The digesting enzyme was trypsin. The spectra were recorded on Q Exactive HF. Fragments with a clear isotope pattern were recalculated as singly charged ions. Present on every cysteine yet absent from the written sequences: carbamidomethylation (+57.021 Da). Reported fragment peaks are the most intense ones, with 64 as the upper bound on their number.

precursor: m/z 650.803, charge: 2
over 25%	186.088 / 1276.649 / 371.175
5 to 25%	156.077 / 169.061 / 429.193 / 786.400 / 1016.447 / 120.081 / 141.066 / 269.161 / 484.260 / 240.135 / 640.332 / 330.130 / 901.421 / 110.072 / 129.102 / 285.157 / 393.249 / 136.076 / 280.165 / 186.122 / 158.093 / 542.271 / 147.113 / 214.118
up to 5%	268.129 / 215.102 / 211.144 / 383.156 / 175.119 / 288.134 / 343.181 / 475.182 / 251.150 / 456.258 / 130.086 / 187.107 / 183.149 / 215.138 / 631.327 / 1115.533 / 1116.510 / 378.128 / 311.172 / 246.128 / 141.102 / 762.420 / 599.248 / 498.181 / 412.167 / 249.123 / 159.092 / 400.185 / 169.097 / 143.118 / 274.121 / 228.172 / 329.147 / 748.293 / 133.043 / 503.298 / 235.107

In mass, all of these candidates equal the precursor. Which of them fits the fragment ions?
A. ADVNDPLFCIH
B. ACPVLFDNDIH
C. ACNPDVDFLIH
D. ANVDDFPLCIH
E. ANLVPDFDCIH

Final answer: D, ANVDDFPLCIH.

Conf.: 99%
Annotated peaks: 110.072 = immonium H, 120.081 = immonium F, 133.043 = immonium C(cam), 156.077 = y1, 158.093 = a2, 169.061 = b2-NH3, 183.149 = internal PL-CO, 186.088 = b2, 186.122 = internal NV-CO, 187.107 = internal VD-CO, 211.144 = internal PL, 214.118 = internal NV, 215.102 = internal VD, 246.128 = internal LC-CO, 251.150 = y2-H2O, 268.129 = b3-NH3, 269.161 = y2, 274.121 = internal LC, 285.157 = b3, 329.147 = internal NVD, 330.130 = internal VDD, 371.175 = internal PLC, 378.128 = internal DDF, 383.156 = b4-NH3, 400.185 = b4, 429.193 = y3, 475.182 = internal DDFP, 484.260 = internal PLCI, 498.181 = b5-NH3, 542.271 = y4, 786.400 = y6, 901.421 = y7, 1016.447 = y8, 1115.533 = y9